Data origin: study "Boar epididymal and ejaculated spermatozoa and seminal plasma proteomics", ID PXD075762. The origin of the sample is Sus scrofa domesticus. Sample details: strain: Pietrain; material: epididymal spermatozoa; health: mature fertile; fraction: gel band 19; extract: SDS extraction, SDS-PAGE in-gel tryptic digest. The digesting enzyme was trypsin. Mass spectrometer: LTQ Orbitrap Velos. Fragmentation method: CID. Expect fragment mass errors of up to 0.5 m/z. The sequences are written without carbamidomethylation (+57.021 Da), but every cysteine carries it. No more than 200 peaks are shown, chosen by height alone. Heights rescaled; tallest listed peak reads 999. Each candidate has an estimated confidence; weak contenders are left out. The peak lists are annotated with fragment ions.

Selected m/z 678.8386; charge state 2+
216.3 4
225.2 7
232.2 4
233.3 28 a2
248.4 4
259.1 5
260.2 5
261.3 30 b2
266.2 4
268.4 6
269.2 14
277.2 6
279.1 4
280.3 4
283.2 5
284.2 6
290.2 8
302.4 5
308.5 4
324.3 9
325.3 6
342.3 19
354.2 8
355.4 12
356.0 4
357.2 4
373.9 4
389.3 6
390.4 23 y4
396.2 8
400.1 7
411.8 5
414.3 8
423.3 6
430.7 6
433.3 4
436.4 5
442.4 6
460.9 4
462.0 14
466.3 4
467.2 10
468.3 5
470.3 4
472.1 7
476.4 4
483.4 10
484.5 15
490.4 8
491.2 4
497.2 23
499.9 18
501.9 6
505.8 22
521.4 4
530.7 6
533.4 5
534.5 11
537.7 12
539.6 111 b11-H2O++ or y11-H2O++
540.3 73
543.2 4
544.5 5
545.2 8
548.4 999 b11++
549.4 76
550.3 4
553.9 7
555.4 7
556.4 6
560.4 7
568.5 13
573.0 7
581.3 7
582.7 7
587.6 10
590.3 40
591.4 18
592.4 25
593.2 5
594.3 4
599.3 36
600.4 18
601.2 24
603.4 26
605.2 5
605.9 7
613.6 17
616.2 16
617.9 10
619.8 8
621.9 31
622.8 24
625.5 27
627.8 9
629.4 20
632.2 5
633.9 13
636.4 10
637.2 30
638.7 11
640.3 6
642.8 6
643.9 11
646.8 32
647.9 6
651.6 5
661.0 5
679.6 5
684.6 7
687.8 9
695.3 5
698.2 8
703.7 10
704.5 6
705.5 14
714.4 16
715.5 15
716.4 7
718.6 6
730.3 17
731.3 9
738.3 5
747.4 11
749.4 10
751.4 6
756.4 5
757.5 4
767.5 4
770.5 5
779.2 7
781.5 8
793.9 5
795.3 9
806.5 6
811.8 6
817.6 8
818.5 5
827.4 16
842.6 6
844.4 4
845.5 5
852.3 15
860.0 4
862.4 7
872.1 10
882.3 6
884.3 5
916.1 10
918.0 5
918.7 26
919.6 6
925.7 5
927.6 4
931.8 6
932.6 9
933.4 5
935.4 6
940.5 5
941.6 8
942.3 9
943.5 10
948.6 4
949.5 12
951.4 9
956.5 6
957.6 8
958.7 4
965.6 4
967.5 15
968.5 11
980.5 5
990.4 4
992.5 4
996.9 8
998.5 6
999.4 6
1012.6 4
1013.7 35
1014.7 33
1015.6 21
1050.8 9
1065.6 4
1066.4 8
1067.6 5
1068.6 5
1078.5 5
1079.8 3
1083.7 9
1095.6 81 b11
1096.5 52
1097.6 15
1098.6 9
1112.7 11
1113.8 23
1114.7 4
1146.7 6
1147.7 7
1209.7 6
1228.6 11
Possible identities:
* M[+15.9949]LQALAAHDAGSR [good]
Modified residues: oxidation on M1
Elemental formula: C55H93N19O19S
Backbone bonds with an ion: 3 of 12
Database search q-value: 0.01
Measured neutral mass: 1355.663 Da
Stretches of unproven order: M1-L2, Q3-D9, A10-G11, S12-R13